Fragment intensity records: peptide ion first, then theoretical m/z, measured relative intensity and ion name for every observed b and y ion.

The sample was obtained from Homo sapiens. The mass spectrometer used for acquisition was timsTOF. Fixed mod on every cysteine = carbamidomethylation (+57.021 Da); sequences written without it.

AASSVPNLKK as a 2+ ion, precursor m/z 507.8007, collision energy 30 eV
230.1135 10 b3
275.2078 16 y2
388.2918 12 y3
416.2140 11 b5
502.3347 14 y4
599.3875 100 y5
698.4559 11 y6
740.3937 12 b8
785.4880 31 y7
868.4887 5 b9
872.5200 16 y8
943.5571 11 y9

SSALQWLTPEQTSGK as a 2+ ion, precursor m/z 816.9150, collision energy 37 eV
246.1084 21 b3
291.1663 6 y3
359.1925 56 b4
392.2140 11 y4
487.2511 26 b5
520.2726 7 y5
649.3151 7 y6
673.3304 30 b6
746.3679 100 y7
786.4145 25 b7
847.4156 61 y8
887.4622 12 b8
960.4996 44 y9
984.5149 11 b9
1113.5575 5 b10
1146.5790 13 y10
1274.6376 15 y11
1342.6638 6 b12
1387.7216 5 y12

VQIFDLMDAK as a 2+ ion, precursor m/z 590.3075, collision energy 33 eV
218.1499 15 y2
228.1343 31 b2
333.1768 24 y3
341.2183 24 b3
464.2173 21 y4
577.3014 16 y5
692.3284 100 y6
716.3978 16 b6
839.3968 68 y7
952.4808 84 y8
962.4652 29 b8
1080.5394 24 y9

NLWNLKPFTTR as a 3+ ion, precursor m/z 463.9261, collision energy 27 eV
377.2143 69 y3
414.2136 56 b3
431.7609 43 y7²⁺
488.7823 100 y8²⁺
524.2827 48 y4
581.8220 94 y9²⁺
621.3355 85 y5
638.3641 62 y10²⁺
749.4305 26 y6
862.5145 62 y7
976.5574 30 y8

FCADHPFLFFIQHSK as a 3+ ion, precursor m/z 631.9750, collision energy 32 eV
234.1448 95 y2
371.2037 41 y3
379.1435 36 b3
380.2110 72 y6²⁺
453.7452 53 y7²⁺
494.1704 38 b4
494.7209 48 b8²⁺
499.2623 100 y4
510.2873 29 y8²⁺
568.2551 13 b9²⁺
612.3464 47 y5
631.2293 52 b5
632.3478 75 y10²⁺
700.8773 18 y11²⁺
728.2820 34 b6
758.3908 34 y12²⁺
759.4148 33 y6
793.9094 41 y13²⁺
873.9247 57 y14²⁺
874.4061 33 b14²⁺
906.4832 22 y7
988.4346 25 b8
1019.5673 42 y8
1135.5029 48 b9
1166.6357 26 y9
1263.6885 18 y10
1282.5714 26 b10

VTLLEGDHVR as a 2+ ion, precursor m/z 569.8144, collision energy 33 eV
274.1874 8 y2
314.2074 24 b3
411.2463 37 y3
427.2915 6 b4
526.2732 4 y4
583.2947 68 y5
712.3373 100 y6
825.4213 75 y7
865.4414 8 b8
938.5054 78 y8
1039.5531 23 y9

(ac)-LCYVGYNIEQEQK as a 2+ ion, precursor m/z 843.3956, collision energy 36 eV
275.1714 62 y2
316.1326 100 b2
404.2140 43 y3
479.1959 82 b3
532.2726 23 y4
578.2643 48 b4
635.2858 33 b5
661.3151 33 y5
774.3992 19 y6
798.3491 18 b6
888.4421 52 y7
912.3920 20 b7
1025.4761 16 b8
1051.5055 34 y8
1108.5270 64 y9
1154.5187 23 b9
1207.5953 36 y10
1370.6587 23 y11
1539.6785 16 b12

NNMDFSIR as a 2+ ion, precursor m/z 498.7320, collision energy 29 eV
288.2030 13 y2
360.1336 19 b3
375.2350 24 y3
475.1606 14 b4
522.3035 42 y4
622.2289 6 b5
637.3304 100 y5
768.3709 37 y6
882.4138 6 y7

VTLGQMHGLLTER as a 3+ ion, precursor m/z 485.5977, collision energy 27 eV
405.2092 18 y3
413.2325 31 y7²⁺
478.7527 26 y8²⁺
518.2933 26 y4
542.7820 45 y9²⁺
571.2928 57 y10²⁺
627.8348 100 y11²⁺
631.3774 19 y5
678.3586 45 y12²⁺
688.3988 25 y6
825.4577 27 y7
956.4982 13 y8
1141.5782 12 y10